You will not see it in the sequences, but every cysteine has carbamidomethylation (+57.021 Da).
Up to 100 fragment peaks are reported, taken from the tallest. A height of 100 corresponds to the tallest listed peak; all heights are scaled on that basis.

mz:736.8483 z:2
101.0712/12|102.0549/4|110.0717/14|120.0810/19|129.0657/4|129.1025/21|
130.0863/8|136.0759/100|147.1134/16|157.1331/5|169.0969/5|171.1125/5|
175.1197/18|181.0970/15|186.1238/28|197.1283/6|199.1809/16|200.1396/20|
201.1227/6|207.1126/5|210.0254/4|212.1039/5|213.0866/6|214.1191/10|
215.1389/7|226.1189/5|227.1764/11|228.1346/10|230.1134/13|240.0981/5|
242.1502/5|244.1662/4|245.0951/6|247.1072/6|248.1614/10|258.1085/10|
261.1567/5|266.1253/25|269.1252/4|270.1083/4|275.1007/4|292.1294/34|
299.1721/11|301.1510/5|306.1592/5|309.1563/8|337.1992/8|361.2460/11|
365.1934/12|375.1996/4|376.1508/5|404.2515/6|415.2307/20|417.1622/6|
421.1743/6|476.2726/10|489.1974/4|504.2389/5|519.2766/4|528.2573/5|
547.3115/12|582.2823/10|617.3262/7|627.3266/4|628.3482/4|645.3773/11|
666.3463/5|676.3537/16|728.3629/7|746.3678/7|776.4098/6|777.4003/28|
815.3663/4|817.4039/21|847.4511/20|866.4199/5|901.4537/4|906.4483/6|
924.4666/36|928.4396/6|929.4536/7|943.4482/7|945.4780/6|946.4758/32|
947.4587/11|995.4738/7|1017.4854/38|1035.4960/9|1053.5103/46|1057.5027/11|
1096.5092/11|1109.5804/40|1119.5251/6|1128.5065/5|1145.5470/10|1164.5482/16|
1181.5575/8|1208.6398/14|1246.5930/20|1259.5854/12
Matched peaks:
imm. Y 136.0759
y9 1053.5103
y8 924.4666
b3 292.1294
y7 777.4003
y1-H2O 129.1025
imm. F 120.0810
y1 147.1134
y10-NH3 1164.5482
y6 676.3537
a2 101.0712
y5 547.3115
y3 361.2460
y2 248.1614
y4 476.2726
y10-H2O²⁺ 582.2823
y9-H2O 1035.4960
y1-NH3 130.0863
y10 1181.5575
internal TEAD 417.1622
internal YQE 421.1743
y8-H2O 906.4483
b2 129.0657
imm. E 102.0549
Possible identities:
1. GAYQEFTEADLTK (confidence 99%)
Monoisotopic mass: 1471.6831 Da
Precursor mass error: -0.7 ppm
Share of listed intensity explained: 38%
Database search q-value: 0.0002
Source protein: ADP-L-glycero-D-manno-heptose-6-epimerase (hldD, Q06963)
Location: 275-287
Protein's organism: Vibrio cholerae
Observed mass: 1471.682 Da
Order not shown by the fragments: G1-A2
Another precursor seems to contribute: ILTQAEAEIEAER, 2+, precursor 736.88. Ions: y1 175.1197, b2 227.1764, y3 375.1996, y4 504.2389, y5 617.3262, y6 746.3678, y7 817.4039, y9 1017.4854, y10 1145.5470, y11 1246.5930

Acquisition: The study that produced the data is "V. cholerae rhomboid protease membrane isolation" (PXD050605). Biological source: Vibrio cholerae O1 biovar El Tor str. N16961. Cleavage enzyme: trypsin. MS instrument: Orbitrap Fusion Lumos.